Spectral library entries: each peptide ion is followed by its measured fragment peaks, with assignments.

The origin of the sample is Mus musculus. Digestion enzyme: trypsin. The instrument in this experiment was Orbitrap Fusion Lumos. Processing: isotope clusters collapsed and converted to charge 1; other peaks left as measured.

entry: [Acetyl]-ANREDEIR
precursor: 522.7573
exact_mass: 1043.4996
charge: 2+
Ion m/z  Abund  assignment
114.06  2  b1
120.08  3
129.10  3
158.09  3  y1-NH3
173.13  1
175.12  11  y1
178.05  4
201.12  1
210.03  2
226.16  1
244.17  1
252.14  1
254.13  1
262.12  2
271.17  3  y2-NH3
288.20  20  y2
305.16  2
384.20  1  b3
417.25  7  y3
457.72  1  y7-NH3^2+
485.25  1
532.27  3  y4
556.31  2
628.27  17  b5
643.31  1  y5-H2O
661.32  5  y5
685.36  2
729.32  6  a6
757.31  25  b6
800.39  2  y6-NH3
831.39  2
842.40  3  a7
845.40  2
870.40  4  b7
888.41  1
897.41  2
914.44  2  y7-NH3
1026.49  9
1044.51  100  p
Conf.: 99%